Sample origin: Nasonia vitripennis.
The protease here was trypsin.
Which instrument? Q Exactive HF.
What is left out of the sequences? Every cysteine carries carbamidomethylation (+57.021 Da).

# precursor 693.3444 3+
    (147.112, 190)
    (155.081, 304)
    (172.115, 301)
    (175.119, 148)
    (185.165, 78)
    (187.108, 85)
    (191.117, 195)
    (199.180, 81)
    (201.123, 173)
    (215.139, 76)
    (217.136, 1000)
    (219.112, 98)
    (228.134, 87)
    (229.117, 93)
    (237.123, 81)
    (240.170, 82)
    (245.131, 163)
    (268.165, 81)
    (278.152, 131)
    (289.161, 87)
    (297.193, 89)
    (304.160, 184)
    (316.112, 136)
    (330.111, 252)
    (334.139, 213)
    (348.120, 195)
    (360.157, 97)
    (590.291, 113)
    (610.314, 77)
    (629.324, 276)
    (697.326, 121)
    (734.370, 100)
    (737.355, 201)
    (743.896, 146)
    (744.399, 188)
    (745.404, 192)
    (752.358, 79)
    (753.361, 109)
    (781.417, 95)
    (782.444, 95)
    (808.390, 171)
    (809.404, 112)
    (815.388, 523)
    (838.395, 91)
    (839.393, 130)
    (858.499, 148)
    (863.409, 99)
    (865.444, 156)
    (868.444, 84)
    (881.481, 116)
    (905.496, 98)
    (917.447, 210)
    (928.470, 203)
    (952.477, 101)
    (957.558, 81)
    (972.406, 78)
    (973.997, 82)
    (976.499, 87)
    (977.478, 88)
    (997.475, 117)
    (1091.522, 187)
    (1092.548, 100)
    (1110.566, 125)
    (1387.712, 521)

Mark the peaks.
y1+ (147.112), a2+ (217.136), b2+ (245.131), int. VPA (268.165), y2+ (278.152), int. PAK (297.193), int. DTM-H2O (330.111), int. DTM (348.120), b3+ (360.157), y10++ (610.314), y6+ (734.370), y13++ (743.896), y13++ 13C (744.399), y14++ (809.404), y7+ (863.409), y16++ (917.447), y17++ (973.997), y8+ (976.499), y9+ (1091.522), y12+ (1387.712)

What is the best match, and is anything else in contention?
MLDTMVPAKDIEDVEIMK
Estimated probability: 99%
Other contenders: none close

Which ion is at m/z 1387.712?
m/z 1387.712 = y12+; the last 12 residues (PAKDIEDVEIMK), charge 1+.

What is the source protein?
Spectrin beta chain (A0A7M7QIP2), residues 867 to 884; the same sequence is also encoded elsewhere (other genes: 8).

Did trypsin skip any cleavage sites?
1: after K9.